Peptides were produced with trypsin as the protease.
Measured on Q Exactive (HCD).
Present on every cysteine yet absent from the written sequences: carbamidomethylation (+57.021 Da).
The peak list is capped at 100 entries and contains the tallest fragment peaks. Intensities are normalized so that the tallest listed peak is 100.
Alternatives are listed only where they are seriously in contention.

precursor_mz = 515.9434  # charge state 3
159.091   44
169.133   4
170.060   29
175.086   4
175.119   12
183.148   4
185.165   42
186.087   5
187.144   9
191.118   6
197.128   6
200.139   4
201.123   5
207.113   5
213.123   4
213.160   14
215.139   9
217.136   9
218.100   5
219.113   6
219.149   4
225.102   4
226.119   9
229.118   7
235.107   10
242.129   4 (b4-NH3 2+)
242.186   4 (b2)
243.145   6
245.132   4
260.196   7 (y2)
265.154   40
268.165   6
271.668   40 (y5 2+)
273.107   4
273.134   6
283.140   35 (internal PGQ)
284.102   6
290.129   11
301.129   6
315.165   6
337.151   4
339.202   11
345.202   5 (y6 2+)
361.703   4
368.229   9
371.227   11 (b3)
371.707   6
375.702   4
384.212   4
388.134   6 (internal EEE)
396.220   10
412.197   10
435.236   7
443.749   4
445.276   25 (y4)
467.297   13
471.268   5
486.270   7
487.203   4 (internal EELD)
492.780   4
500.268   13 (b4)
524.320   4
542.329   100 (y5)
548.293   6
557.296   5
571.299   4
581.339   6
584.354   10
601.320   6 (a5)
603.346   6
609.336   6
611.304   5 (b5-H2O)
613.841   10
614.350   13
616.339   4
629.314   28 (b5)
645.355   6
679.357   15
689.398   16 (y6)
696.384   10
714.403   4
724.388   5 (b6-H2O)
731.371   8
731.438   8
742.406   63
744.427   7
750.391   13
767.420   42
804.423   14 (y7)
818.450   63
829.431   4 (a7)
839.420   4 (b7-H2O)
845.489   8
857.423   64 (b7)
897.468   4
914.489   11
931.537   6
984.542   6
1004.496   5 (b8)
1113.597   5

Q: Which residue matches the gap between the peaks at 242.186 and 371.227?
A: The match is glutamate (E): gap 129.041, residue mass 129.043.

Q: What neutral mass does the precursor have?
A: Taking the proton mass 1.00728 off the m/z and then multiplying by 3 gives 1544.808 Da.

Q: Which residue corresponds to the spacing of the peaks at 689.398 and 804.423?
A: Measured gap 115.025 versus residue mass 115.027: a match to aspartate (D).

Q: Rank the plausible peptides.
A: {"KIEEELDFPGQIK": "99%"}

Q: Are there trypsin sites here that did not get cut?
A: 1, C-terminal to K1.

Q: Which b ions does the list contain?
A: b2, b3, b4, b5, b7 and b8.

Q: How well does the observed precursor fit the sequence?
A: Referenced to the computed m/z of 515.9435, the error is -0.2 ppm.